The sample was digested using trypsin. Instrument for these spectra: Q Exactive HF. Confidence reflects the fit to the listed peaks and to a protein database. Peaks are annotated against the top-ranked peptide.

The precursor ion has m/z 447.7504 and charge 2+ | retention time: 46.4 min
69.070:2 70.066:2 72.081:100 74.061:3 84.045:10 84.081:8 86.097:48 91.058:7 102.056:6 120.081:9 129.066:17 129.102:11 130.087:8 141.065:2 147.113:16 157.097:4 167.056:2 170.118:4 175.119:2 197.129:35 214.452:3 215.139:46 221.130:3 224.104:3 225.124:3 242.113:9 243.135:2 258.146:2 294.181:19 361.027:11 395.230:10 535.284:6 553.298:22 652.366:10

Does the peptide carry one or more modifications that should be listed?
No.

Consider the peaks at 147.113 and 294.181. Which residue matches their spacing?
The step is 147.068; phenylalanine (F) has residue mass 147.068 and matches it.

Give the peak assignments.
  72.081 Imm-V
  74.061 Imm-T
  84.045 Imm-E-H2O
  84.081 Imm-K-NH3
  86.097 Imm-L/I
  102.056 a1
  120.081 Imm-F
  129.102 y1-H2O
  130.087 y1-NH3
  147.113 y1
  157.097 internal VG
  215.139 a2
  225.124 b2-H2O
  243.135 b2
  258.146 internal VGT
  294.181 y2
  395.230 y3
  535.284 y5-H2O
  553.298 y5
  652.366 y6

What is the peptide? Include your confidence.
EIVGTTFK [very high]

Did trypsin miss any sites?
Zero missed sites.

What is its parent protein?
Pyruvate kinase (NS220_00480, A0A147F1P3, Microbacterium testaceum), residues 102 to 109 (not unique: other genes encoding it, 3).